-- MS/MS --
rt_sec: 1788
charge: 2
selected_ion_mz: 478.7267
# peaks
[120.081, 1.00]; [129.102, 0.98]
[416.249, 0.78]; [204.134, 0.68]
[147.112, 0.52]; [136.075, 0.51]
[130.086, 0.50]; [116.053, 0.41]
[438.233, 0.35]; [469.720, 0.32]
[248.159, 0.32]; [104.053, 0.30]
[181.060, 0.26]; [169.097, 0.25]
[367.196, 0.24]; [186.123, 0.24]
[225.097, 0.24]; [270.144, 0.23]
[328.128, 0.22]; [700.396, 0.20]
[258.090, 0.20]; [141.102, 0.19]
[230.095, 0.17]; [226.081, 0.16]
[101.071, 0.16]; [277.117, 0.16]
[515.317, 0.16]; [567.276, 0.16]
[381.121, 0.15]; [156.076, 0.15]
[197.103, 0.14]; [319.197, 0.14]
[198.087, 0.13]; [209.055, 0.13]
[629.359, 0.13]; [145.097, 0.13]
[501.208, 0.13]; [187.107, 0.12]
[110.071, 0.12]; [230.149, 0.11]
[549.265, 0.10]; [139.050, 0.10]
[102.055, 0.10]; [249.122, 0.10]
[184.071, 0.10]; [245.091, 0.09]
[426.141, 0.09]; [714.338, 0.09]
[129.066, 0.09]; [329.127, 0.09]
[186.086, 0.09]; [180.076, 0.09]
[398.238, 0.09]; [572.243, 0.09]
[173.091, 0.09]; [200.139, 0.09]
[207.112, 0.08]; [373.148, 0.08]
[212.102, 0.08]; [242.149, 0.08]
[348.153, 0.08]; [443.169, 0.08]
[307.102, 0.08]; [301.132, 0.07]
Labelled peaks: y1 +K = 147.112 | y2 +G = 204.134 | y3 +Y = 367.196 | y4 +A = 438.233 | y5 +E = 567.276 | y6 +F = 714.338 | y1-H2O = 129.102 | y1-NH3 = 130.086 | y2-H2O = 186.123 | y2-NH3 = 187.107 | y5-H2O = 549.265 | b2-H2O = 225.097 | b2-NH3 = 226.081 | b3-NH3 = 373.148 | b4-H2O = 501.208 | b5-H2O = 572.243 | a1 = 101.071 | prec-H2O++ = 469.720 | FE-CO internal = 249.122 | FE internal = 277.117 | FEA internal = 348.153 | imm E = 102.055 | imm F = 120.081 | imm Y = 136.075
Matches:
  QNFEAYGK (confidence 0.99)
Modified residues: none; Explained intensity: 52%; Bonds covered: 6 of 7; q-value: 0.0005; Measured neutral mass: 955.439 Da; Order taken from the database: Q1-N2

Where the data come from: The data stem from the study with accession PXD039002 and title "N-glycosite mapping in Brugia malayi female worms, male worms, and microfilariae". In terms of species, the sample is from Brugia malayi. Sample conditions: material: microfilariae; time: microfilariae; treatment: PNGase F deglycosylation in 18O water; extract: total tryptic peptides (no enrichment). Protease used: trypsin. Fragment spectra were generated by HCD and measured on Q Exactive.